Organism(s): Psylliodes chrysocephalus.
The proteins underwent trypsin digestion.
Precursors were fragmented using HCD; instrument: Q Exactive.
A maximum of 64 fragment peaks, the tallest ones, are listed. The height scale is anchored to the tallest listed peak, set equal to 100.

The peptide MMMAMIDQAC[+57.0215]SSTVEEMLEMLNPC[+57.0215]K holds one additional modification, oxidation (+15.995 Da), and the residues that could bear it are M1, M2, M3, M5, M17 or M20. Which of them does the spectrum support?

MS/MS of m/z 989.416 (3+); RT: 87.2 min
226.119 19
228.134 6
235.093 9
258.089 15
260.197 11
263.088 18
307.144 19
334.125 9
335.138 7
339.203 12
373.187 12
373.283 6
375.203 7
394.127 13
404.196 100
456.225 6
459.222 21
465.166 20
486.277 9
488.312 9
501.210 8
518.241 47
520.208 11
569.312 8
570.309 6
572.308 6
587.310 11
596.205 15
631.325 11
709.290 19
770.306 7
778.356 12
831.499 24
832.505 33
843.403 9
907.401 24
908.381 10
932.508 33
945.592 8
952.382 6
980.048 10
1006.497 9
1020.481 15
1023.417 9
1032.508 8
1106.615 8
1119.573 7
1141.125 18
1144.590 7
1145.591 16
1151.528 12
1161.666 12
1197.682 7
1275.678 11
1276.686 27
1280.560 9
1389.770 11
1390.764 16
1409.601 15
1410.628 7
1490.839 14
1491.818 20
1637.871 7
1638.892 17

The peptide is MMMAMIDQAC[+57.0215]SSTVEEMLEM[+15.9949]LNPC[+57.0215]K, with the modification on M20. y_6 at 778.356, y_7 at 907.401 and y_8 at 1020.481 can be matched with the modification on M20, but not with it on M17. What is seen for b_5 at 596.205, b_6 at 709.290 and y_7 at 907.401 fits M20 and does not fit M5. Judged by b_4 at 465.166, b_6 at 709.290 and y_7 at 907.401, the fit is to M20 and not to M3.

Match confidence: 99%
Fragment matches: 404.20 = y_3; 518.24 = y_4; 907.40 = y_7; 465.17 = b_4; 307.14 = y_2; 709.29 = b_6; 263.09 = b_2; 258.09 = int. PC[+57.0215]; 596.21 = b_5; 1409.60 = y_11; 1020.48 = y_8; 394.13 = b_3; 778.36 = y_6; 1151.53 = y_9; 631.33 = y_5; 235.09 = a_2; 334.13 = int. MMA; 1280.56 = y_10; 843.40 = y_7-CH4SO; 1023.42 = b_9; 501.21 = y_4-NH3; 952.38 = b_8; 228.13 = int. LN